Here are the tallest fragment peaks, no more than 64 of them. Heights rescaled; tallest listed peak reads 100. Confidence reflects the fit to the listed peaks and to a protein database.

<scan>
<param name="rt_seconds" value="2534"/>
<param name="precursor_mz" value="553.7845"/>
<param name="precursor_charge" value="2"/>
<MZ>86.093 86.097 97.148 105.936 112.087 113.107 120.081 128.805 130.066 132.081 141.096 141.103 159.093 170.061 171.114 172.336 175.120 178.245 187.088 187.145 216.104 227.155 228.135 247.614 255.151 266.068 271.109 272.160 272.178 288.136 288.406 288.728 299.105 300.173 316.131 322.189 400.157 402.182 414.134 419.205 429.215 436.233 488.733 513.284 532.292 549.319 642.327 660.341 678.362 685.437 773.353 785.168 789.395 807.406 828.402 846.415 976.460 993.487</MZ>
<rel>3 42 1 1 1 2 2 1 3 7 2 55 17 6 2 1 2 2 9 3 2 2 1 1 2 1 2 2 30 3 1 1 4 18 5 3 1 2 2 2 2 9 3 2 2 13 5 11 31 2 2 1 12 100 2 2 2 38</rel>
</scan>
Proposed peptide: IWEELNRF (prob. 0.99)
Calculated mass: 1105.5556 Da
Share of listed intensity explained: 70%
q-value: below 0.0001
Observed mass: 1105.554 Da
Order taken from the database: R7-F8
Peak identities:
- 86.097: imm L/I
- 112.087: imm R-NH3
- 120.081: imm F
- 159.093: imm W
- 228.135: internal LN
- 272.178: a2
- 288.136: internal WE-CO
- 300.173: b2
- 316.131: internal WE
- 322.189: y2
- 419.205: y3-NH3
- 429.215: b3
- 436.233: y3
- 488.733: y7-NH3++
- 513.284: internal ELNR
- 532.292: y4-NH3
- 549.319: y4
- 678.362: y5
- 789.395: y6-H2O
- 807.406: y6
- 976.460: y7-NH3
- 993.487: y7

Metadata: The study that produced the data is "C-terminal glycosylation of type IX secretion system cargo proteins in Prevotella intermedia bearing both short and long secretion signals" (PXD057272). Source species: Prevotella intermedia ATCC 25611 = DSM 20706. Sample details: strain: ATCC 25611; medium: brain-heart infusion and tryptic soy broth with hemin, vitamin K and cysteine; time: 24 h growth. The sample was digested using trypsin. Which instrument? Orbitrap Fusion Lumos.